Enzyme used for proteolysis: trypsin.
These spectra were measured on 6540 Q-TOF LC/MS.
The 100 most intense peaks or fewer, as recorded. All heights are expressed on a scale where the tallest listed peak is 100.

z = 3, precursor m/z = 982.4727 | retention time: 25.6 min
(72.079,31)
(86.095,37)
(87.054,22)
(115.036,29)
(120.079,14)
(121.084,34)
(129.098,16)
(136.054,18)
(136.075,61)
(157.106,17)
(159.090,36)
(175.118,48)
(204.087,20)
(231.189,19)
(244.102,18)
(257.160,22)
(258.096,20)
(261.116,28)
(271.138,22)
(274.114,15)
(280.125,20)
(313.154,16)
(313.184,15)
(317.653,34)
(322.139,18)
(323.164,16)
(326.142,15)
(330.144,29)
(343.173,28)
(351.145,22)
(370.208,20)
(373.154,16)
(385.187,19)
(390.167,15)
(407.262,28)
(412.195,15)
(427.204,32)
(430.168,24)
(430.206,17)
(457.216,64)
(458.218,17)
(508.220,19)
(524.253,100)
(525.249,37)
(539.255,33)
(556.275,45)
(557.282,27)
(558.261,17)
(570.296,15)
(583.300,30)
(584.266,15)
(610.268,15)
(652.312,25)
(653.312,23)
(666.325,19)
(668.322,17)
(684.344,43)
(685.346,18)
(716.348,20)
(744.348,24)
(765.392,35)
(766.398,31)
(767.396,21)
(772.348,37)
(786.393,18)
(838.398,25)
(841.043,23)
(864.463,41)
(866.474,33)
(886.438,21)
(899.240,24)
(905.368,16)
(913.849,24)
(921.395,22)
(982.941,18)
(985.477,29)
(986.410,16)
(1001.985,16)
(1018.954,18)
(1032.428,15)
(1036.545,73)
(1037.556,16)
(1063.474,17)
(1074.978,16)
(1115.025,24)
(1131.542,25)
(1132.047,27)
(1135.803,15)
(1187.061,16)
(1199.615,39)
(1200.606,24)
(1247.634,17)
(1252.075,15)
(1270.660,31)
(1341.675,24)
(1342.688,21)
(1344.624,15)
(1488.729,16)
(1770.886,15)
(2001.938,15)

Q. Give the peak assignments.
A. [(175.118, "y1 +R"), (427.204, "y3 +HD"), (524.253, "y4 +P"), (652.312, "y5 +Q"), (765.392, "y6 +L"), (864.463, "y7 +V"), (1036.545, "y9 +TA"), (1199.615, "y10 +Y"), (1270.660, "y11 +A"), (1341.675, "y12 +A"), (1488.729, "y13 +F"), (1770.886, "y16 +PAN"), (2001.938, "y19 +SGS"), (1131.542, "y21^2 +PY"), (244.102, "b2 +WG"), (343.173, "b3 +V"), (457.216, "b4 +N"), (556.275, "b5 +V"), (684.344, "b6 +Q"), (157.106, "y1-H2O"), (317.653, "y5-H2O^2"), (1187.061, "y22-NH3^2"), (539.255, "b5-NH3"), (666.325, "b6-H2O"), (271.138, "internal GVN"), (313.184, "internal VNV"), (370.208, "internal GVNV"), (430.206, "internal PANF"), (72.079, "V immonium"), (86.095, "L/I immonium"), (87.054, "N immonium"), (120.079, "F immonium"), (136.075, "Y immonium"), (159.090, "W immonium"), (458.218, "b4 13C"), (557.282, "b5 13C"), (685.346, "b6 13C"), (766.398, "y6 13C"), (767.396, "y6 13C2"), (1037.556, "y9 13C"), (1132.047, "y21^2 13C"), (1342.688, "y12 13C")]

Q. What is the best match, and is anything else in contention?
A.
1. WGVNVQPYSGSPANFAAYTAVLQPHDR (confidence 99%)

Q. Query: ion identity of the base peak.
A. What appears at m/z 524.253 is y4, namely the last 4 residues (PHDR), charge 1+.

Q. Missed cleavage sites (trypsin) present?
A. The peptide contains none.